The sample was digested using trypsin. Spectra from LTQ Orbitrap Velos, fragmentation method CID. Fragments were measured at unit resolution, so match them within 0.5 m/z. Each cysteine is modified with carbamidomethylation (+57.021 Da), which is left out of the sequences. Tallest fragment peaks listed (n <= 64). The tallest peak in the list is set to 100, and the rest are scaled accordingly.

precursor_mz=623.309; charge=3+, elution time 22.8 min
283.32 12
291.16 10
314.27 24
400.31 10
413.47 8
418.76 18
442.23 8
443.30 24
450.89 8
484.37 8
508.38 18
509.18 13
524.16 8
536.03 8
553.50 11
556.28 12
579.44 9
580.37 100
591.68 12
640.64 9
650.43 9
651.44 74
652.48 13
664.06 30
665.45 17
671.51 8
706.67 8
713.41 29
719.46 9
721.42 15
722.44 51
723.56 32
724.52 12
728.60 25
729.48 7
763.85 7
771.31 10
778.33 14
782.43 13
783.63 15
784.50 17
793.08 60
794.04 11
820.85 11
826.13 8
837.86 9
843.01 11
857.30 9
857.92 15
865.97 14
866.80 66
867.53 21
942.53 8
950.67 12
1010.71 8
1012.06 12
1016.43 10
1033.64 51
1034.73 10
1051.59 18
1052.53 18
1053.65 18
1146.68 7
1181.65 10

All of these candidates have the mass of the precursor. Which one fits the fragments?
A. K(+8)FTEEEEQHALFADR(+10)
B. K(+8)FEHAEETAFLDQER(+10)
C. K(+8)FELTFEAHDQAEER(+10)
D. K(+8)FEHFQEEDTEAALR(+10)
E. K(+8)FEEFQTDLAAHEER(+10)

Best fit: E
For the b and y ions, the match counts are 5 for A, 9 for B, 10 for C, 5 for D and 16 for E.

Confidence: 99%
Interpreted peaks:
314.27,y2
413.47,b3
443.30,y3
450.89,b7-H2O^2+
508.38,b8-H2O^2+
580.37,y4
651.44,y5
652.48,y5 M+1
664.06,y11^2+
671.51,b5-H2O
713.41,b12^2+
722.44,y6
728.60,y12^2+
793.08,y13^2+
866.80,y14^2+
950.67,y8
1033.64,b8
1034.73,b8 M+1
1051.59,y9
1146.68,b9